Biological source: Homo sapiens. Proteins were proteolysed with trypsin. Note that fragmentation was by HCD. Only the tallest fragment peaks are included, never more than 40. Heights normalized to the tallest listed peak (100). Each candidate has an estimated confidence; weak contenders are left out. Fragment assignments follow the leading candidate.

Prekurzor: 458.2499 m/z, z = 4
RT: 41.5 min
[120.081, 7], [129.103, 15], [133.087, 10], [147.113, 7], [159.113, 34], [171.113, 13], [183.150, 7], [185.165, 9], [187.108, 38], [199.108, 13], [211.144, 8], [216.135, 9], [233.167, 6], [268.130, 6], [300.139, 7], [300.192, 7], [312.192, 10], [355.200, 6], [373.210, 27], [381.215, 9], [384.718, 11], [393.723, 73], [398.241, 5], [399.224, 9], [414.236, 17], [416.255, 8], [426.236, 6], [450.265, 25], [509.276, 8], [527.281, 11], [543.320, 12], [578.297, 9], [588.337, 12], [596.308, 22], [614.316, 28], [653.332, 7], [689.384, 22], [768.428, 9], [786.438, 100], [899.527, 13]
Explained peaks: [(147.113, "y1"), (373.210, "y3"), (187.108, "y3 2+"), (588.337, "y5"), (689.384, "y6"), (786.438, "y7"), (393.723, "y7 2+"), (899.527, "y8"), (450.265, "y8 2+"), (543.320, "y10 2+"), (199.108, "b2"), (312.192, "b3"), (399.224, "b4"), (527.281, "b5"), (614.316, "b6"), (129.103, "y1-H2O"), (355.200, "y3-H2O"), (768.428, "y7-H2O"), (384.718, "y7-H2O 2+"), (381.215, "b4-H2O"), (509.276, "b5-H2O"), (596.308, "b6-H2O"), (171.113, "a2"), (183.150, "internal-PL-CO"), (211.144, "internal-PL"), (216.135, "internal-SK"), (300.192, "internal-SVL"), (414.236, "internal-PTSK"), (426.236, "internal-PLSQ")]
Interpretation: TPLSQSMSVLPTSKPEK [very strong]
Modifications: none | Calculated mass: 1828.9605 Da | Intensity explained: 83% | Bond coverage: 12 of 16 | Source protein: Rab11 family-interacting protein 1 (RAB11FIP1, Q6WKZ4) | Position in protein: 229-245 | Neutral mass: 1828.970 Da | Stretches of unproven order: T1-P2, S8-V9, S13-K14, P15-E16